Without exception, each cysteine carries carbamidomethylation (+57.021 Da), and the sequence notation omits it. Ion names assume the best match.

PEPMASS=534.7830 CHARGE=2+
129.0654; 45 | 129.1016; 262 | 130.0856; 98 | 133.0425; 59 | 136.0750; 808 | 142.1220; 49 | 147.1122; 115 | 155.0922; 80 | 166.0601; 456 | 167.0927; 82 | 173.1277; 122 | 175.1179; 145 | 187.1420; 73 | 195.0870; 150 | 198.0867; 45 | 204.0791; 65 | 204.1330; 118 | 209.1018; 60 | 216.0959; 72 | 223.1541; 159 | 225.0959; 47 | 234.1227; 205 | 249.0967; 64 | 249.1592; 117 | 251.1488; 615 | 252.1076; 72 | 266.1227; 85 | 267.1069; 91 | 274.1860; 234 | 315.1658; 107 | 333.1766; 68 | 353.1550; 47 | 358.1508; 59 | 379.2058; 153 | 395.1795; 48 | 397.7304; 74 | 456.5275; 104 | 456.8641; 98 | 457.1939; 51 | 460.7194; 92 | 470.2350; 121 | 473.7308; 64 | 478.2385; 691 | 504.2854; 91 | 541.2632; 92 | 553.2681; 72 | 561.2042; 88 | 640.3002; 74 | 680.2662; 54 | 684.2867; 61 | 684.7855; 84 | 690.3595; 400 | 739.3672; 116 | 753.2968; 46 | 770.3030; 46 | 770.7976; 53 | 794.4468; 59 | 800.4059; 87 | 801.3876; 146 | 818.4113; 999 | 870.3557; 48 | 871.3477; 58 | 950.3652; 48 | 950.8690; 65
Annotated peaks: 175.1179 y1, 223.1541 a2, 251.1488 b2, 266.1227 HQ internal, 274.1860 y2, 379.2058 b3, 478.2385 y7++, 690.3595 y5, 800.4059 y6-H2O, 801.3876 y6-NH3, 818.4113 y6
Likeliest peptide: IHQWTEVR, 0.99
Modified residues: none
Share of listed intensity explained: 41%
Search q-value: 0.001
Protein's organism: Caenorhabditis elegans
Order taken from the database: W4-E6

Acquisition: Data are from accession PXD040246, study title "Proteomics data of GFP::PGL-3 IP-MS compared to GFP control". Species sampled: Caenorhabditis elegans. The proteins underwent trypsin digestion. MS/MS on Orbitrap Exploris 480, fragmentation by HCD.